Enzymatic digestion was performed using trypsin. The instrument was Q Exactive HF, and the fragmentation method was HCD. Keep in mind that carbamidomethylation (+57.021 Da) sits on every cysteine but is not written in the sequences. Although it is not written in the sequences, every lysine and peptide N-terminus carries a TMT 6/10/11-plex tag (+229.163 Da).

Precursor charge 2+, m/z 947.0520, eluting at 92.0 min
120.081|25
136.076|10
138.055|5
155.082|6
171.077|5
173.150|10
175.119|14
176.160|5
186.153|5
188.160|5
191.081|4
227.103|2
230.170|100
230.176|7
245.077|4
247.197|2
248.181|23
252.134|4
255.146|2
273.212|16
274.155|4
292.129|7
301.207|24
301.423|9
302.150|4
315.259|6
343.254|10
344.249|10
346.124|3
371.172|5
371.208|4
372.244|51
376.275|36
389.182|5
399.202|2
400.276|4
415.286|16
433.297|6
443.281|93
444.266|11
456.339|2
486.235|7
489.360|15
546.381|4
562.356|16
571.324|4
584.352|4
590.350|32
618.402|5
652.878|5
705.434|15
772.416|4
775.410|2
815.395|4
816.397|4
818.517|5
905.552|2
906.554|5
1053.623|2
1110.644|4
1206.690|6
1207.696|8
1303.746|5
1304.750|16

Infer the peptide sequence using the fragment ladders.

The neutral mass calculated from the precursor m/z 947.0520 and charge 2+ is 1892.089 Da.

From a start of water plus a proton (19.018), the y ions read from the C-terminal end:
y1 376.275: +357.257 = K(+229.16)
y2 489.360: +113.085 = L/I
y3 618.402: +129.042 = E
y4 705.434: +87.032 = S
y5 818.517: +113.083 = L/I
y6 905.552: +87.035 = S
y ion 1206.690: +301.138 = a gap, left open
y ion 1303.746: +97.056 = P
Last y ion to whole peptide (MH+): 589.35 = a gap, left open

From a start of one proton (1.007), the b ions read from the N-terminal end:
b1 301.207: +300.200 = A with the terminal +229.16
b2 372.244: +71.037 = A
b3 443.281: +71.037 = A
b4 590.350: +147.069 = F

From these steps alone: AAAFP[301.138]SLSELK. I and L are not distinguished.

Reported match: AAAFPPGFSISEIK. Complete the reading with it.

301.138 = PGF (calculated 301.143)
Peptide mass: 1892.081 Da (calculated).

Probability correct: 0.99
What each peak is: F immonium at 120.081, int PG at 155.082, whole tag at 230.170, int PPG at 252.134, a1 at 273.212, int GFS at 292.129, b1 at 301.207, int PGF at 302.150, a2 at 344.249, b2 at 372.244, y1 at 376.275, int PGFS at 389.182, int FPPG at 399.202, a3 at 415.286, b3 at 443.281, int PPGFS at 486.235, y2 at 489.360, a4 at 562.356, b4 at 590.350, y3 at 618.402, y4 at 705.434, y5 at 818.517, y6 at 905.552, y9 at 1206.690, y9 isotope at 1207.696, y10 at 1303.746